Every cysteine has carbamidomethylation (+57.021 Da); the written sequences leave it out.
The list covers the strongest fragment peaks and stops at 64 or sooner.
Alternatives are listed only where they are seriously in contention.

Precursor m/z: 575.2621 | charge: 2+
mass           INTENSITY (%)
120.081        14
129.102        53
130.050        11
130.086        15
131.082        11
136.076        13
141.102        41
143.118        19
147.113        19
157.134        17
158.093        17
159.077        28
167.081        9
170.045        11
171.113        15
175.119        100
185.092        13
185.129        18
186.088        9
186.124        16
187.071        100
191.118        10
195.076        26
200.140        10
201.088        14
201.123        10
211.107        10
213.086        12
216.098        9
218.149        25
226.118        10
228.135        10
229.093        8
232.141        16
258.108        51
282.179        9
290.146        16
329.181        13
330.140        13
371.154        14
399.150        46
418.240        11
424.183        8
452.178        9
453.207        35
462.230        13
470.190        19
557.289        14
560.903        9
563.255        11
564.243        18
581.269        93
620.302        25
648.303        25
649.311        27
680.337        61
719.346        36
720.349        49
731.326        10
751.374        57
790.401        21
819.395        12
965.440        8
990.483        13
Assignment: (pyro)-QTGEAVQYDR (very strong)
Mods: cyclisation to pyroglutamate on the N-terminus
Elemental formula: C48H72N14O19
Monoisotopic mass: 1148.5098 Da
Error: -0.1 ppm
Matched intensity: 42%
Bonds covered: 7 of 9
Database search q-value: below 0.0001
Protein match: Shikimate dehydrogenase (NADP(+)) (aroE, Q1LIV0)
Neutral mass: 1148.510 Da
Stretches of unproven order: Q1-T2, G3-E4
Assigned peaks: y1 175.119; y2 290.146; y3 453.207; y4 581.269; y5 680.337; y6 751.374; b2 213.086; b4 399.150; b5 470.190; y1-NH3 158.093; y4-H2O 563.255; y4-NH3 564.243; b2-H2O 195.076; b5-H2O 452.178; a2 185.092; a4 371.154; internal GEA 258.108; Imm-Y 136.076
Apparently also in the isolation window: TGGNVAWTEGR (2+, m/z 574.28): b2 159.077; b3 216.098; y2 232.141; b4 330.140; y4 462.230; y6 719.346

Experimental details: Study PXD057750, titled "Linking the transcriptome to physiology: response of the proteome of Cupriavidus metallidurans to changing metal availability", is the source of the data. Biological source: Cupriavidus metallidurans CH34. The sample: medium: Tris-buffered mineral salt medium with sodium gluconate. Proteolysis: trypsin. Fragmentation: HCD; instrument: Orbitrap Exploris 480.